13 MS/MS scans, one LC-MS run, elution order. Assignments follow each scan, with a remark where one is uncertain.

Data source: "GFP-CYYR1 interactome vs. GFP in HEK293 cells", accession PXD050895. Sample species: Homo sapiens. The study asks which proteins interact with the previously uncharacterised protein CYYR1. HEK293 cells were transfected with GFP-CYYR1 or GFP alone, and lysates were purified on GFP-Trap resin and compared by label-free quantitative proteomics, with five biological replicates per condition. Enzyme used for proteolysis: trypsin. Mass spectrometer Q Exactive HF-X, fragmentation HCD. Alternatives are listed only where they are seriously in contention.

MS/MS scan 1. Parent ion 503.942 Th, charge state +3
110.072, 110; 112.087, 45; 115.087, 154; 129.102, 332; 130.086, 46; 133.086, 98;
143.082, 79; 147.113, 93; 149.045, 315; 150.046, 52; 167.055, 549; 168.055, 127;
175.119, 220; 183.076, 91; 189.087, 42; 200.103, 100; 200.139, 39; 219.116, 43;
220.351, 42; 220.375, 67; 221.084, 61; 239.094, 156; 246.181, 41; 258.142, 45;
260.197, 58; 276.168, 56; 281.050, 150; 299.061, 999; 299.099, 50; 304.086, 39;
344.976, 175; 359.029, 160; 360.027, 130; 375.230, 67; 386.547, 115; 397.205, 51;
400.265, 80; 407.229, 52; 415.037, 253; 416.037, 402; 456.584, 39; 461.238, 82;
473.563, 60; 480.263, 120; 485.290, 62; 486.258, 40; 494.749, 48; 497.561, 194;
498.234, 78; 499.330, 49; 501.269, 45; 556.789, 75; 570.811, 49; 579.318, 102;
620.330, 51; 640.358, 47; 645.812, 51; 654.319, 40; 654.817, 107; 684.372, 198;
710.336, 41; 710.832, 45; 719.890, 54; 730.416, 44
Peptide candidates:
1) AAGKRPAEDDVPRK	highly likely, 90%
Labelled peaks:
  112.087 imm(R-NH3)
  115.087 a2
  129.102 y1-H2O
  130.086 y1-NH3
  143.082 b2
  147.113 y1
  200.103 b3
  400.265 y3
  456.584 y12(3+)
  480.263 y13(3+)
  499.330 y4
  684.372 y12(2+)
  719.890 y13(2+)

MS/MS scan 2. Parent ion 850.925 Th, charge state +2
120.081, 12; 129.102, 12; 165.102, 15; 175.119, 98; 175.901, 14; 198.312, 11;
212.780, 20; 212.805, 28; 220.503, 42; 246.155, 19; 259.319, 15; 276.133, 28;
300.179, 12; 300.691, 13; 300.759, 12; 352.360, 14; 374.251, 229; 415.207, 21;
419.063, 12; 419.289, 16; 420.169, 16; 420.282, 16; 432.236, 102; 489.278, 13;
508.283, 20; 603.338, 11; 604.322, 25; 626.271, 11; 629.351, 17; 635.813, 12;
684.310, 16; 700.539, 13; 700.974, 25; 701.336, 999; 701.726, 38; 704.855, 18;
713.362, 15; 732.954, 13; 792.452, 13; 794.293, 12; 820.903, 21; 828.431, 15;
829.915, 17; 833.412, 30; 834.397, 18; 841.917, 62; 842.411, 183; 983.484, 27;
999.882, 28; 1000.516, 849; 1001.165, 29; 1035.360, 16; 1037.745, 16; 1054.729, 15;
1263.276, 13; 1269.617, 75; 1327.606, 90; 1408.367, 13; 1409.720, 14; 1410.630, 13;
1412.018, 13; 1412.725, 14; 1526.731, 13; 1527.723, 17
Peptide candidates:
1) FQRPGDPQSAQDKAR	almost certain, 99%
Labelled peaks:
  120.081 imm(F)
  175.119 y1
  246.155 y2
  276.133 b2
  374.251 y3
  415.207 b3-NH3
  432.236 b3
  489.278 y4
  684.310 b6-NH3
  701.336 b6
  704.855 y13-NH3(2+)
  713.362 y13(2+)
  841.917 parent-H2O(2+)
  842.411 parent-NH3(2+)
  983.484 y9-NH3
  1000.516 y9
  1269.617 y12
  1327.606 b12
  1526.731 b14
  1527.723 b14 M+1

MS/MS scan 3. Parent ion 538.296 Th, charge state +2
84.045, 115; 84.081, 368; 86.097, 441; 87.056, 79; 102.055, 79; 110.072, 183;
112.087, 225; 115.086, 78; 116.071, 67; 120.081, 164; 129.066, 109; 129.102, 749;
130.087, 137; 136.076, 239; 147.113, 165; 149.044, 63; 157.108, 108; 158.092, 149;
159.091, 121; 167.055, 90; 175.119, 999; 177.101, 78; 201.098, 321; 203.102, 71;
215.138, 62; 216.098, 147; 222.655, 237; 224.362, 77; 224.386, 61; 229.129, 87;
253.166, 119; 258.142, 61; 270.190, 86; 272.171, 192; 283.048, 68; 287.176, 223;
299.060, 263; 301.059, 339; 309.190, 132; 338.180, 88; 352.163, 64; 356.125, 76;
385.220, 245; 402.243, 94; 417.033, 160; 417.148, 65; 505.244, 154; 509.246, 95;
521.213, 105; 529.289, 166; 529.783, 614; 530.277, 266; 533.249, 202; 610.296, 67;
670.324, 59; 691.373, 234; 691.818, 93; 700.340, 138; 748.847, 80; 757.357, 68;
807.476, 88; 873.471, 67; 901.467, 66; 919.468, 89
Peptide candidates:
1) RLDTSLGSAR	highly likely, 90%
Labelled peaks:
  86.097 imm(L/I)
  112.087 imm(R-NH3)
  157.108 y1-H2O
  158.092 y1-NH3
  175.119 y1
  216.098 GSA internal
  229.129 y2-NH3
  253.166 b2-NH3
  258.142 SLG internal
  270.190 b2
  385.220 b3
  529.289 parent-H2O(2+)
  529.783 parent-NH3(2+)
  691.373 y7
  873.471 a9
  901.467 b9
  919.468 y9

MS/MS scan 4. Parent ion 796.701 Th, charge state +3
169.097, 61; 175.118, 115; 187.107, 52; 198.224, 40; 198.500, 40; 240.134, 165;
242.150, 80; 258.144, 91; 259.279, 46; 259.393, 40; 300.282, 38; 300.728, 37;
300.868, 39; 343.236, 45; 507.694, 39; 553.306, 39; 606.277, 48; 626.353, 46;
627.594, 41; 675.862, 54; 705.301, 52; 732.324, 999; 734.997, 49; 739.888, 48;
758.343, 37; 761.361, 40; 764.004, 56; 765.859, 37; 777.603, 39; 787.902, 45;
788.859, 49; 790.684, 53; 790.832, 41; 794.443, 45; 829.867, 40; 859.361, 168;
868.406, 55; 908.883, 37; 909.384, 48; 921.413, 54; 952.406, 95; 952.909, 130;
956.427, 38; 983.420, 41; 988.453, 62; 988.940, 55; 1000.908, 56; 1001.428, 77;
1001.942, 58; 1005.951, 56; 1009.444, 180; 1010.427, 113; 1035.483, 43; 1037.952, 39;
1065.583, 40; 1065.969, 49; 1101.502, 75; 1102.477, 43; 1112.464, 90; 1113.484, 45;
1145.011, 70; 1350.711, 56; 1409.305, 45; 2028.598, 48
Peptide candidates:
1) VSALNSVHCEHVEDEGESRYK	almost certain, 99%
Labelled peaks:
  169.097 b2-H2O
  187.107 b2
  240.134 b3-H2O
  258.144 b3
  553.306 y4
  606.277 y10(2+)
  790.684 parent-H2O(3+)
  790.832 y13(2+)
  859.361 y14(2+)
  868.406 y7
  908.883 y15(2+)
  909.384 b17-H2O(2+)
  952.406 y16(2+)
  952.909 b18-H2O(2+)
  983.420 y8
  1000.908 y17-NH3(2+)
  1009.444 y17(2+)
  1065.969 y18(2+)
  1101.502 y19(2+)
  1112.464 y9
  1145.011 y20(2+)

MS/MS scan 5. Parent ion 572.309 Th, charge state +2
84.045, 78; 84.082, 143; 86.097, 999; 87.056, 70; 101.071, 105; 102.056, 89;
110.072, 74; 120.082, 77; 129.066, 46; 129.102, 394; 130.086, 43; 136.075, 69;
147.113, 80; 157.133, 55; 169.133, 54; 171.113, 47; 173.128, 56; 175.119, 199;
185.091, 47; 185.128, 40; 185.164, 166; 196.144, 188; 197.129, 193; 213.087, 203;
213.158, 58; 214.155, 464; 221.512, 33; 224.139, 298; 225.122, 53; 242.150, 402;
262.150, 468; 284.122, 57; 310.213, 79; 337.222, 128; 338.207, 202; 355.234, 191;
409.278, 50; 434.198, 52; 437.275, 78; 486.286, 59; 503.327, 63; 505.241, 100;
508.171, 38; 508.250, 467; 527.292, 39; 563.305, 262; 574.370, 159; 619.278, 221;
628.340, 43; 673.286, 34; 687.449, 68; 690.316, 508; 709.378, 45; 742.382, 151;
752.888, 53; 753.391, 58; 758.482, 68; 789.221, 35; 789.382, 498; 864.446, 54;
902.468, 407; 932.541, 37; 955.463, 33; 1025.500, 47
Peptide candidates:
1) QLIVANAGDSR	almost certain, 99%
Labelled peaks:
  84.045 imm(Q-NH3)
  86.097 imm(L/I)
  87.056 imm(N)
  101.071 a1
  129.066 AG internal
  171.113 VA internal
  175.119 y1
  185.164 IV-CO internal
  213.158 IV internal
  214.155 a2
  224.139 b2-H2O
  225.122 b2-NH3
  242.150 b2
  262.150 y2
  337.222 b3-H2O
  338.207 b3-NH3
  355.234 b3
  434.198 y4
  437.275 b4-NH3
  505.241 y5
  563.305 parent-H2O(2+)
  619.278 y6
  673.286 y7-NH3
  690.316 y7
  789.382 y8
  902.468 y9

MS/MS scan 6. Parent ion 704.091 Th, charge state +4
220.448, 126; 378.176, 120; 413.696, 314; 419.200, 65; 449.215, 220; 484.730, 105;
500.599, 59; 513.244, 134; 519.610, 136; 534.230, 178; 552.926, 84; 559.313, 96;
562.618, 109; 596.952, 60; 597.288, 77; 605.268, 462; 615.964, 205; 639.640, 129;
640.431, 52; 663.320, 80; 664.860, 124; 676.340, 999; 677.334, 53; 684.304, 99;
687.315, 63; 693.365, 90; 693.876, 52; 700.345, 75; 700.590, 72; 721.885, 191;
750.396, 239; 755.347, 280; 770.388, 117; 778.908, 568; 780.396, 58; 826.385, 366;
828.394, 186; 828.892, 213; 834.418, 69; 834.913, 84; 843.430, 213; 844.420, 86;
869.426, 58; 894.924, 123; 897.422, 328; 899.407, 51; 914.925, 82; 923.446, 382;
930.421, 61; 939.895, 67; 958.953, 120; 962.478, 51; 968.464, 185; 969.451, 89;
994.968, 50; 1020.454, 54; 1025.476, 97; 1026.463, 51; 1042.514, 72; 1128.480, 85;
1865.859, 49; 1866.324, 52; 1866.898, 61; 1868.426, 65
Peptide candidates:
1) [+42.0106]-MDRPAAAAAAGCEGGGGPNPGPAGGRRPPR	highly likely, 90%
Labelled peaks:
  378.176 b7(2+)
  413.696 b8(2+)
  449.215 b9(2+)
  484.730 b10(2+)
  500.599 y16(3+)
  513.244 b11(2+)
  519.610 y17(3+)
  559.313 y11(2+)
  562.618 y18(3+)
  596.952 y19(3+)
  597.288 y19(3+) M+1
  615.964 y20(3+)
  639.640 y21(3+)
  663.320 y22(3+)
  664.860 y13(2+)
  684.304 b6
  693.365 y14(2+)
  721.885 y15(2+)
  750.396 y16(2+)
  755.347 b7
  770.388 y17-NH3(2+)
  778.908 y17(2+)
  826.385 b8
  834.418 y18-H2O(2+)
  834.913 y18-NH3(2+)
  843.430 y18(2+)
  869.426 a9
  894.924 y19(2+)
  897.422 b9
  914.925 y20-NH3(2+)
  923.446 y20(2+)
  958.953 y21(2+)
  968.464 b10
  1025.476 b11
  1128.480 b12

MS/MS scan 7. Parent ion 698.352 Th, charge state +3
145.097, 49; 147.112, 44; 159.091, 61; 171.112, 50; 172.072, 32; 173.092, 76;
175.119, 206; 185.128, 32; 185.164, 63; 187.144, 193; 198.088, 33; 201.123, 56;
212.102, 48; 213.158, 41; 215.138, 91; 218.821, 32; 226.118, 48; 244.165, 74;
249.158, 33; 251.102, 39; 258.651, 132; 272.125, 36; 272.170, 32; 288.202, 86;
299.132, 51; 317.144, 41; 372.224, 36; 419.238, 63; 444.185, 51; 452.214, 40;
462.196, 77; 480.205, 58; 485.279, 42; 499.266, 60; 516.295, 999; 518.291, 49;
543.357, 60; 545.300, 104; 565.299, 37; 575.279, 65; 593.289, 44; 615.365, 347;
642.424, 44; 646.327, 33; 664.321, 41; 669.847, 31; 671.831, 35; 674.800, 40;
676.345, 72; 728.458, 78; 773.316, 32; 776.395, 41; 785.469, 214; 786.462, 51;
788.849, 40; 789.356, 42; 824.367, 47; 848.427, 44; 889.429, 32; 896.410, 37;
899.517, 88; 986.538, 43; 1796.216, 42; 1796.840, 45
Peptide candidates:
1) ATGSYIAGTNGNSNGLVPMLR	almost certain, 99%
Labelled peaks:
  145.097 a2
  171.112 GL internal
  172.072 NG internal
  173.092 b2
  175.119 y1
  185.128 IA internal
  185.164 LV-CO internal
  212.102 b3-H2O
  213.158 LV internal
  251.102 SY internal
  258.651 y4(2+)
  288.202 y2
  299.132 b4-H2O
  317.144 b4
  419.238 y3
  452.214 a5
  462.196 b5-H2O
  480.205 b5
  499.266 y4-NH3
  516.295 y4
  565.299 a6
  575.279 b6-H2O
  593.289 b6
  615.365 y5
  646.327 b7-H2O
  664.321 b7
  728.458 y6
  785.469 y7
  899.517 y8
  986.538 y9

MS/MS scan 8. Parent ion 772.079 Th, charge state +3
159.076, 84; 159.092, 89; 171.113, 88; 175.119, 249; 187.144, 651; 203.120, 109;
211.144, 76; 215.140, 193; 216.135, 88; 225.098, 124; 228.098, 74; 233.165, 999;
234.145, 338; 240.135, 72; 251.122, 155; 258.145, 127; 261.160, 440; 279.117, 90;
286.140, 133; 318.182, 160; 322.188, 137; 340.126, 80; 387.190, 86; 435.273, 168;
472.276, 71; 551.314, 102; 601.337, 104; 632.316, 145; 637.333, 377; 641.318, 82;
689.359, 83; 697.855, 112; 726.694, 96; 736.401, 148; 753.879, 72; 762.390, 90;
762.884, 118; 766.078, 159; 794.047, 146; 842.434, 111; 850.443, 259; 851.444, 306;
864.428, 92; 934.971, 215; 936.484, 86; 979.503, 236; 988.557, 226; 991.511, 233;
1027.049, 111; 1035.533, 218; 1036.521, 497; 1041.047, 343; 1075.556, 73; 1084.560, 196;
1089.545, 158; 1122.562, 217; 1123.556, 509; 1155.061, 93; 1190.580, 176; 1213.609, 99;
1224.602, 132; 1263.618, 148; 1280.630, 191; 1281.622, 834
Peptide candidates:
1) ESLREVQLEELEAARDLVSK	highly likely, 90%
Labelled peaks:
  215.140 y4-NH3(2+)
  216.135 y2-H2O
  234.145 y2
  551.314 y10(2+)
  766.078 parent-H2O(3+)
  842.434 b7
  934.971 b16(2+)
  991.511 b17(2+)
  1041.047 b18(2+)
  1075.556 b19-H2O(2+)
  1084.560 b9
  1213.609 b10
Probable second peptide in the scan: FLGTSGQNVSDIFR (2+), giving y1 175.119, b2 261.160, b3 318.182, y2 322.188, y3 435.273, y5 637.333, y6 736.401, y7 850.443

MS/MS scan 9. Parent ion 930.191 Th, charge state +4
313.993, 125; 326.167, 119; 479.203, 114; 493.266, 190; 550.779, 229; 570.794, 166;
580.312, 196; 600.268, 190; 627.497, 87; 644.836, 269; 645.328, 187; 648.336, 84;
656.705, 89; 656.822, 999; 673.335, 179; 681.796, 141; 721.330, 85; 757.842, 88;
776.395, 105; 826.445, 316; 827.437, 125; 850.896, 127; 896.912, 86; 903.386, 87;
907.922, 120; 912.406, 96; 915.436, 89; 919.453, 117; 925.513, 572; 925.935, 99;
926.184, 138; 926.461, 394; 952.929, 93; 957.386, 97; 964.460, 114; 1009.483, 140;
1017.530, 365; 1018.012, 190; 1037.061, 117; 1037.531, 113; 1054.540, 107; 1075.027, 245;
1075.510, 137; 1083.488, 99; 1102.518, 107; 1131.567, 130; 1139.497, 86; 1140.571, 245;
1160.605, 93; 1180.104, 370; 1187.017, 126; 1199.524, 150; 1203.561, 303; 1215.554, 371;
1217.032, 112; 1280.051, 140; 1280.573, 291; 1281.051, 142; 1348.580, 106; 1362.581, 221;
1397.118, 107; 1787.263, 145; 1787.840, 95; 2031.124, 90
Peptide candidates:
1) ALDRLQEVPHEGPMCDLLWSDPDDRGGWGISPR	highly likely, 90%
Labelled peaks:
  326.167 EVP internal
  493.266 y9(2+)
  550.779 y10(2+)
  580.312 b10(2+)
  644.836 b11(2+)
  656.822 y12(2+)
  673.335 b12(2+)
  757.842 y14(2+)
  826.445 b7
  850.896 y15(2+)
  925.513 b8
  925.935 parent-NH3(4+)
  926.184 parent-NH3(4+) M+1
  952.929 b17(2+)
  1009.483 b18(2+)
  1102.518 b19(2+)
  1187.017 y21(2+)
  1203.561 b21(2+)
  1215.554 y22(2+)
  1280.051 y23(2+)
  1348.580 y24(2+)
  1397.118 y25(2+)

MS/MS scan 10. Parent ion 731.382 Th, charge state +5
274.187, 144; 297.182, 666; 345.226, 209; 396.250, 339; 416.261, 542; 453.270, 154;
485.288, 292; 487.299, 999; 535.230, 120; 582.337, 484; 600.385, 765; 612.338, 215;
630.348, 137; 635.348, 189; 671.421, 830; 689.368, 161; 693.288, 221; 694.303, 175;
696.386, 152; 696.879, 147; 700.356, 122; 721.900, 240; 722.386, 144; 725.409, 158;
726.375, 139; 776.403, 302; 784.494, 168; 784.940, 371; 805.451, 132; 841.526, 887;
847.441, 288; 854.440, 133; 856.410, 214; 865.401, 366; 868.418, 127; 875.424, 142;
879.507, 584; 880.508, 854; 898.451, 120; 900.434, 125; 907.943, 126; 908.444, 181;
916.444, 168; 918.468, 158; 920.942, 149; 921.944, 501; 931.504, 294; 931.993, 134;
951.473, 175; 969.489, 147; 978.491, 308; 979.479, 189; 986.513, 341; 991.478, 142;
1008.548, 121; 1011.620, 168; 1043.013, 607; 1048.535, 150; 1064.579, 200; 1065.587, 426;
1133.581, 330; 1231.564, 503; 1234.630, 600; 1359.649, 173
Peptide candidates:
1) MIEDAERDGTLKPGDTIIEPTSGNTGIGLALAAAVR	highly likely, 90%
Labelled peaks:
  274.187 y2
  345.226 y3
  416.261 y4
  453.270 IIEP internal
  487.299 y5
  600.385 y6
  671.421 y7
  784.494 y8
  784.940 y17(2+)
  841.526 y9
  856.410 b16-H2O(2+)
  865.401 b16(2+)
  900.434 b26(3+)
  921.944 b17(2+)
  969.489 b18-H2O(2+)
  978.491 b18(2+)
  1011.620 y11
  1043.013 b19(2+)
  1231.564 b11
  1359.649 b12

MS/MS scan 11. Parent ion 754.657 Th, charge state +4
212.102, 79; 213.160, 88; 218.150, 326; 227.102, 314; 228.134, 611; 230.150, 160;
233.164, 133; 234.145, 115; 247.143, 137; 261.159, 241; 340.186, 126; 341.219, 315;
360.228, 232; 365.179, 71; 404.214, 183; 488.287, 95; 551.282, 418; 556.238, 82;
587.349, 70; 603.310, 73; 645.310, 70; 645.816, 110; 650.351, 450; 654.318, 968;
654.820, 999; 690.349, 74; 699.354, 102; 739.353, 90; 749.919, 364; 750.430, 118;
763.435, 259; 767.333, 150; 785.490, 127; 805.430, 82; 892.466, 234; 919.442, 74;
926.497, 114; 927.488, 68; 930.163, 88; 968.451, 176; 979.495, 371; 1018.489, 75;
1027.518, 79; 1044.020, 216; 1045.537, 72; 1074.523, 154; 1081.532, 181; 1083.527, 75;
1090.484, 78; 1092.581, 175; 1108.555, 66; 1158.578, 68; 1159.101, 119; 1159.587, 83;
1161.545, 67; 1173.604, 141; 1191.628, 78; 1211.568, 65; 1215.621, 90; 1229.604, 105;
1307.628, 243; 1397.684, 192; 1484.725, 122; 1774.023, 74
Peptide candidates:
1) NILFVITKPDVYKSPASDTYIVFGEAK	almost certain, 99%
Labelled peaks:
  218.150 y2
  228.134 b2
  341.219 b3
  360.228 LFV internal
  404.214 y4
  488.287 b4
  551.282 y5
  587.349 b5
  603.310 PDVYK internal
  650.351 y6
  690.349 y13-H2O(2+)
  699.354 y13(2+)
  763.435 y7
  892.466 y24(3+)
  926.497 y8
  930.163 y25(3+)
  1044.020 y19(2+)
  1229.604 y11
  1397.684 y13
  1484.725 y14

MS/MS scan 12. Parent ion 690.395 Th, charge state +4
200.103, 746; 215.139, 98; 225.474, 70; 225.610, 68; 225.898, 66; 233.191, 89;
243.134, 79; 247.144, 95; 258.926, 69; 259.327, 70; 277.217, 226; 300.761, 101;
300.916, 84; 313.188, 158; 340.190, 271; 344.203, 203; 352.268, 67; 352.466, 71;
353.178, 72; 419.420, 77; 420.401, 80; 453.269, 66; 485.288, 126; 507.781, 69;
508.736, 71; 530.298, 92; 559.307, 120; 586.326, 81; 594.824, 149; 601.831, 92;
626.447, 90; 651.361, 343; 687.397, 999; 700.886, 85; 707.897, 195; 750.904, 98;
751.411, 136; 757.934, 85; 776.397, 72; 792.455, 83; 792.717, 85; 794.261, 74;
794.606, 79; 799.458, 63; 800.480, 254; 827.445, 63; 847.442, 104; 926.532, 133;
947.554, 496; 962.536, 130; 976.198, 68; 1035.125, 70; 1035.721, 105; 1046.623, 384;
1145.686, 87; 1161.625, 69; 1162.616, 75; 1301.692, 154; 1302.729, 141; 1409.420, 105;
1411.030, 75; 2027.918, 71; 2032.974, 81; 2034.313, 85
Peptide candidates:
1) AQLVVIAHDVDPIELVVFLPALCRK	highly likely, 90%
Labelled peaks:
  200.103 b2
  313.188 b3
  344.203 y6(2+)
  453.269 PIEL internal
  687.397 y6
  750.904 b14(2+)
  751.411 b14(2+) M+1
  800.480 y7
  947.554 y8
  1046.623 y9
  1145.686 y10
  1161.625 b11

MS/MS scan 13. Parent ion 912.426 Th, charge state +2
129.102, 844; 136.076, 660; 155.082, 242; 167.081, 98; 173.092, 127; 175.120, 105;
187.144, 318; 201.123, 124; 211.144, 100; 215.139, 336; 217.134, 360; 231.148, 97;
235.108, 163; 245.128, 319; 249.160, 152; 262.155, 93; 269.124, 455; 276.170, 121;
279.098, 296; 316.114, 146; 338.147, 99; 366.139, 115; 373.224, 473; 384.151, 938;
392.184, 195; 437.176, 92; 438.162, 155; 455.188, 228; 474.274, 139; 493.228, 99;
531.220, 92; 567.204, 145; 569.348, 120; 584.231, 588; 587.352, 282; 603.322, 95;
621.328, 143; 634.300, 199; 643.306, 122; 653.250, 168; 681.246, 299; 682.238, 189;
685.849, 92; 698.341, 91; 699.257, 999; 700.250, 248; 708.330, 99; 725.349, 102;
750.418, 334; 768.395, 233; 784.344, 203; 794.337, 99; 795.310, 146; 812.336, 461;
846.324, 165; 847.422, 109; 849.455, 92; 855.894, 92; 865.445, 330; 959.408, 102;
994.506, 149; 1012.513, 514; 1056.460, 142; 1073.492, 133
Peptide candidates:
1) KTHSGEKPYECTRCGK	about even, 60%
2) none of these	about even, 40%
Labelled peaks:
  129.102 y1-H2O
  136.076 imm(Y)
  768.395 b7
  865.445 b8
  959.408 y8
  1056.460 y9